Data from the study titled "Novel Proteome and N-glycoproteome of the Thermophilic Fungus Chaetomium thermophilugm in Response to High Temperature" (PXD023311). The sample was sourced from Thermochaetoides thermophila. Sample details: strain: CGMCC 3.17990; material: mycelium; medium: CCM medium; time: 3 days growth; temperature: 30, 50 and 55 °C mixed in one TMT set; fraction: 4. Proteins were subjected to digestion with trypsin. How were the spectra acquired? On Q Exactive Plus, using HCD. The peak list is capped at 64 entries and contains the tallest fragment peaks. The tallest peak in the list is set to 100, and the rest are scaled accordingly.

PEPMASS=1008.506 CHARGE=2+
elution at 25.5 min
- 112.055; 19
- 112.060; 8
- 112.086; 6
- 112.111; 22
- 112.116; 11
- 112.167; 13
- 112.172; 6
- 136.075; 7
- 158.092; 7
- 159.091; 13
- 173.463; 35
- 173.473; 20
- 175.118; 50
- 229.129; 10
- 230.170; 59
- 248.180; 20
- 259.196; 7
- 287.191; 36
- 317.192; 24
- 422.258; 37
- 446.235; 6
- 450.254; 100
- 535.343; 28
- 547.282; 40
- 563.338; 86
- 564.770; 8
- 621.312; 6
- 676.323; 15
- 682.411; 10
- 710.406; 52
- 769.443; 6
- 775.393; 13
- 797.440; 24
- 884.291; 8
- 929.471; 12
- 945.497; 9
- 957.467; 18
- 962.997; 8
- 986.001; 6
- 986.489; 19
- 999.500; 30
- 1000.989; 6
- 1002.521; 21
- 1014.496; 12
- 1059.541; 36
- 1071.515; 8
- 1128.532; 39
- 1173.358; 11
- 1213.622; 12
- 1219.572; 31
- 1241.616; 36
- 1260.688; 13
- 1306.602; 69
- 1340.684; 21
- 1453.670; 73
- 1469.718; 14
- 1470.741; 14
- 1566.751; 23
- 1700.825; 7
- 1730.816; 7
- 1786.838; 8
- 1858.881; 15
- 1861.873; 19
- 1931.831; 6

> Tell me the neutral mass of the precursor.
2014.997 Da, found by subtracting 1.00728 from the m/z and multiplying the difference by 2.

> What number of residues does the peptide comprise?
Length: 17 residues.

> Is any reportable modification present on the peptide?
Yes. Modification(s): a TMT 6/10/11-plex tag on the N-terminus and carbamidomethylation on C6.

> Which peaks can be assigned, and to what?
y1 +R at 175.118, y3 +AA at 317.192, y4 +E at 446.235, y5 +T at 547.282, y6 +E at 676.323, y7 +V at 775.393, y9 +GI at 945.497, y10 +G at 1002.521, y11 +G at 1059.541, y12 +C(+57.02) at 1219.572, y13 +S at 1306.602, y14 +F at 1453.670, y15 +I at 1566.751, b1 +(+229.16)-G at 287.191, b2 +Y at 450.254, b3 +I at 563.338, b4 +F at 710.406, b5 +S at 797.440, b6 +C(+57.02) at 957.467, b7 +G at 1014.496, b8 +G at 1071.515, b9 +G at 1128.532, b10 +I at 1241.616, b11 +V at 1340.684, b12 +E at 1469.718, y1-NH3 at 158.092, y2-NH3 at 229.129, a1 at 259.196, a2 at 422.258, a3 at 535.343, a4 at 682.411, a5 at 769.443, a6 at 929.471, a7 at 986.489, a10 at 1213.622, precursor-H2O++ at 999.500, imm R-NH3 at 112.086, imm Y at 136.075, cleaved tag at 230.170

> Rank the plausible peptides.
* (+229.16)-GYIFSC(+57.02)GGGIVETEAAR 99%

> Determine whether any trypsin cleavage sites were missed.
Missed sites: 0.

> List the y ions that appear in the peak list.
y1, y3, y4, y5, y6, y7, y9, y10, y11, y12, y13, y14 and y15.

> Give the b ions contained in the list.
b1, b2, b3, b4, b5, b6, b7, b8, b9, b10, b11 and b12.

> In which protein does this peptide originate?
Pentafunctional AROM polypeptide (CTHT_0008860, G0S061, Chaetomium thermophilum), residues 942 to 958.